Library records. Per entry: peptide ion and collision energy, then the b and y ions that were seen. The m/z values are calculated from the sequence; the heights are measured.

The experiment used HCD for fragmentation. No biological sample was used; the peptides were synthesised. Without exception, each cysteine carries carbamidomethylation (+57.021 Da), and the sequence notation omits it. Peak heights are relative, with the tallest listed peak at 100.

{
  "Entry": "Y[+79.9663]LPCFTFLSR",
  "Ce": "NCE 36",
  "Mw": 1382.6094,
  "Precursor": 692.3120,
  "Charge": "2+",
  "productMz": [175.119, 262.151, 357.121, 375.235, 465.729, 514.255, 522.303, 623.351, 770.420, 930.450, 1027.503],
  "height": [11, 11, 4, 10, 5, 59, 19, 46, 100, 90, 99],
  "assignment": ["y1", "y2", "b2", "y3", "y7^2", "y8^2", "y4", "y5", "y6", "y7", "y8"]
}

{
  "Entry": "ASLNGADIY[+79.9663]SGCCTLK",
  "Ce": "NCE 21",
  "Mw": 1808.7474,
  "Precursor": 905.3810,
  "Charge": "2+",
  "productMz": [147.113, 260.197, 386.203, 443.225, 514.262, 521.275, 629.289, 738.327, 742.373, 769.804, 825.359, 826.346, 869.862, 985.403, 1068.389, 1181.473, 1296.500, 1367.537, 1424.559],
  "height": [6, 5, 13, 6, 14, 6, 23, 20, 24, 62, 49, 43, 5, 17, 100, 45, 83, 19, 35],
  "assignment": ["y1", "y2", "b4", "b5", "b6", "y4", "b7", "y6", "b8", "y13^2", "y7", "y14^2", "y15^2", "b9", "y8", "y9", "y10", "y11", "y12"]
}

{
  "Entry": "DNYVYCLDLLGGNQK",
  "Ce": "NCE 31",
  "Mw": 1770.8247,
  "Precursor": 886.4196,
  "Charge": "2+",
  "productMz": [147.113, 230.077, 275.171, 389.214, 393.140, 446.236, 492.209, 503.257, 616.341, 655.272, 729.425, 844.452, 957.536, 1117.567, 1280.630, 1379.699],
  "height": [4, 100, 3, 7, 64, 11, 13, 50, 15, 3, 17, 24, 19, 31, 63, 14],
  "assignment": ["y1", "b2", "y2", "y3", "b3", "y4", "b4", "y5", "y6", "b5", "y7", "y8", "y9", "y10", "y11", "y12"]
}

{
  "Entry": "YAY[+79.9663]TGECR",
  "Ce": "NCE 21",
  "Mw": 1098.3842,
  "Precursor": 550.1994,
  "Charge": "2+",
  "productMz": [175.119, 235.108, 335.150, 433.149, 464.192, 468.668, 478.137, 521.214, 579.185, 622.261, 636.207, 765.249, 865.291, 925.280, 936.328],
  "height": [4, 61, 17, 4, 4, 27, 46, 29, 15, 56, 2, 7, 100, 1, 25],
  "assignment": ["y1", "b2", "y2", "y6^2", "y3", "y7^2", "b3", "y4", "b4", "y5", "b5", "b6", "y6", "b7", "y7"]
}

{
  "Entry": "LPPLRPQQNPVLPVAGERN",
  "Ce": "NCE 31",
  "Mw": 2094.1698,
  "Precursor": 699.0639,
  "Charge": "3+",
  "productMz": [211.144, 289.162, 308.197, 371.696, 428.238, 465.780, 475.226, 522.801, 526.298, 546.263, 571.327, 577.382, 620.862, 645.331, 677.404, 742.384, 837.955, 855.468, 894.497, 930.552, 943.024, 954.537, 991.550, 1044.595, 1051.589, 1240.716, 1353.800],
  "height": [31, 3, 5, 34, 8, 2, 7, 26, 4, 17, 21, 4, 34, 7, 4, 100, 1, 28, 2, 2, 86, 3, 6, 8, 7, 4, 4],
  "assignment": ["b2", "y2", "b3", "y7^2", "y8^2", "b8^2", "y4", "b9^2", "y10^2", "y5", "b10^2", "b5", "b11^2", "y6", "b12^2", "y7", "y15^2", "y8", "y16^2", "b8", "y17^2", "y9", "y18^2", "b9", "y10", "b11", "b12"]
}

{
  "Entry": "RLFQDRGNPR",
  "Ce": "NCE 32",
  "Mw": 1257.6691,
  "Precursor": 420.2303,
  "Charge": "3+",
  "productMz": [175.119, 270.192, 272.172, 300.172, 386.215, 408.727, 417.261, 437.238, 443.236, 494.260, 495.249, 542.786, 545.319, 551.791, 660.346],
  "height": [97, 22, 36, 62, 20, 20, 41, 14, 68, 75, 59, 19, 21, 100, 39],
  "assignment": ["y1", "b2", "y2", "y5^2", "y3", "b6^2", "b3", "b7^2", "y4", "b8^2", "y8^2", "b9^2", "b4", "y9^2", "b5"]
}

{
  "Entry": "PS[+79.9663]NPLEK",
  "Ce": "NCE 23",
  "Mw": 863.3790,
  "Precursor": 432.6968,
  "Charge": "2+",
  "productMz": [147.113, 265.058, 276.155, 379.101, 389.239, 476.154, 486.292, 589.238, 600.335, 718.281, 767.333],
  "height": [100, 34, 57, 31, 7, 10, 73, 29, 50, 38, 72],
  "assignment": ["y1", "b2", "y2", "b3", "y3", "b4", "y4", "b5", "y5", "b6", "y6"]
}

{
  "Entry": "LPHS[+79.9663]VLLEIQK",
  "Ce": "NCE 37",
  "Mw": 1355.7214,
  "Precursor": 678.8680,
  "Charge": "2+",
  "productMz": [147.113, 211.144, 275.171, 348.203, 388.255, 573.800, 614.270, 622.326, 630.382, 727.354, 743.466, 842.535],
  "height": [100, 20, 28, 17, 19, 22, 27, 36, 26, 32, 23, 16],
  "assignment": ["y1", "b2", "y2", "b3", "y3", "y9^2", "b5", "y10^2", "y5", "b6", "y6", "y7"]
}

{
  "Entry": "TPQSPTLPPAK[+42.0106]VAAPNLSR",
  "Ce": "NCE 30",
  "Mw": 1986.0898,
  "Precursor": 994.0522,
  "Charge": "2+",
  "productMz": [199.108, 327.166, 414.198, 511.251, 583.338, 586.331, 612.299, 631.864, 657.368, 725.383, 728.405, 787.457, 827.473, 997.579, 1068.616, 1165.669, 1262.722, 1375.806, 1476.853, 1573.906, 1660.938, 1788.997],
  "height": [5, 4, 20, 2, 1, 13, 3, 33, 5, 14, 7, 3, 6, 2, 1, 11, 100, 3, 2, 14, 3, 1],
  "assignment": ["b2", "b3", "b4", "b5", "y11^2", "y5", "b6", "y12^2", "y6", "b7", "y7", "y15^2", "y8", "y9", "y10", "y11", "y12", "y13", "y14", "y15", "y16", "y17"]
}

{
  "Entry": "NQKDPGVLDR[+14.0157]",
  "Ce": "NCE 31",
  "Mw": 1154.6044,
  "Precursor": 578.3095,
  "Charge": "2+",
  "productMz": [189.135, 243.109, 335.698, 371.204, 417.246, 457.259, 486.231, 521.288, 573.336, 670.388, 785.415, 913.510, 967.484],
  "height": [11, 19, 3, 2, 5, 14, 21, 3, 4, 100, 30, 21, 2],
  "assignment": ["y1", "b2", "y6^2", "b3", "y3", "y8^2", "b4", "y9^2", "y5", "y6", "y7", "y8", "b9"]
}

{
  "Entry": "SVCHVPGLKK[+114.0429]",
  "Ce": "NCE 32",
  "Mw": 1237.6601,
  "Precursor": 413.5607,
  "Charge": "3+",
  "productMz": [187.108, 242.602, 261.156, 292.136, 328.708, 347.138, 369.174, 389.251, 484.197, 489.763, 502.335, 526.787, 559.356, 583.266, 656.409, 737.340, 755.477, 850.424, 978.519],
  "height": [38, 8, 19, 2, 15, 20, 13, 28, 100, 18, 47, 7, 16, 57, 83, 5, 12, 7, 6],
  "assignment": ["b2", "b4^2", "y1", "b5^2", "y5^2", "b3", "b7^2", "y2", "b4", "b9^2", "y3", "y8^2", "y4", "b5", "y5", "b7", "y6", "b8", "b9"]
}

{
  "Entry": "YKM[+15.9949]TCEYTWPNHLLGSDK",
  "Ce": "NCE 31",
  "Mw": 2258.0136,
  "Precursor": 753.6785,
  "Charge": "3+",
  "productMz": [147.113, 260.142, 262.140, 292.166, 385.214, 406.193, 439.201, 442.235, 490.762, 519.277, 540.249, 583.801, 632.361, 769.420, 829.322, 883.463, 980.516, 984.435, 992.385, 1093.433, 1166.595, 1267.643, 1279.512],
  "height": [15, 3, 8, 25, 5, 16, 4, 3, 40, 21, 3, 14, 21, 20, 9, 15, 100, 11, 3, 12, 10, 9, 10],
  "assignment": ["y1", "y5^2", "y2", "b2", "y7^2", "y4", "b3", "y8^2", "y9^2", "y5", "b4", "y10^2", "y6", "y7", "b6", "y8", "y9", "y16^2", "b7", "b8", "y10", "y11", "b9"]
}